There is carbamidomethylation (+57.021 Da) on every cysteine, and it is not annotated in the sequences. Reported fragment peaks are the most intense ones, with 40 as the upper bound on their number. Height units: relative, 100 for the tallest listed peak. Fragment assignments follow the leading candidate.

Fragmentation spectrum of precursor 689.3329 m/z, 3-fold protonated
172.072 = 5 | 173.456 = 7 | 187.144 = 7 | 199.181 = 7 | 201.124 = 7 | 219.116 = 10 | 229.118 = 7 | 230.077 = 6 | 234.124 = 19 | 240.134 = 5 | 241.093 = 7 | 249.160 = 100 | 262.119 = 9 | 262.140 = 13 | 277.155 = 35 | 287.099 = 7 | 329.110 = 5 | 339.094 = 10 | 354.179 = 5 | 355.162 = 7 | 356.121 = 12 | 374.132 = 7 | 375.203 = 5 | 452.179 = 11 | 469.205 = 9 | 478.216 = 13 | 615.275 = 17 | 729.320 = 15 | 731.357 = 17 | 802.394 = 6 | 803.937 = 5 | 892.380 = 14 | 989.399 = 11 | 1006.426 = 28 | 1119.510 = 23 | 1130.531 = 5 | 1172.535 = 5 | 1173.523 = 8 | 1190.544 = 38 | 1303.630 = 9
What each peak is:
mz,ion
172.072,internal NG
201.124,internal SI
229.118,internal LD
230.077,internal DN
249.160,a2
262.140,y2
277.155,b2
287.099,internal DNG
374.132,internal DNGS
478.216,y4
615.275,y5
729.320,y6
892.380,y7
989.399,y8-NH3
1006.426,y8
1119.510,y9
1172.535,y10-H2O
1173.523,y10-NH3
1190.544,y10
1303.630,y11
First choice: YLLDNGSIAINYNHSEDK
Match confidence: 0.99
Competing matches: none in contention
Modifications: none
Mass error: +0.8 ppm
Bond coverage: 10 of 17
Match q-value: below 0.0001
Protein match: TonB-dependent receptor plug domain protein (HMPREF0397_0113, D5RA78)
Protein positions: 225-242
Protein's organism: Fusobacterium nucleatum
Precursor neutral mass: 2064.977 Da
Residues the ladder does not order: Y1-L2, L3-S7, S15-E16, D17-K18

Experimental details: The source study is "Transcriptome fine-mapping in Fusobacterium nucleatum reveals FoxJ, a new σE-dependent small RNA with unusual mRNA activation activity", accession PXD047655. The sample was sourced from Fusobacterium nucleatum subsp. nucleatum ATCC 23726. The sample: strain: ATCC 23726; material: cells; genome: NZ_CP028109.1. For digestion, trypsin was used. Which instrument and fragmentation? Orbitrap Fusion and HCD.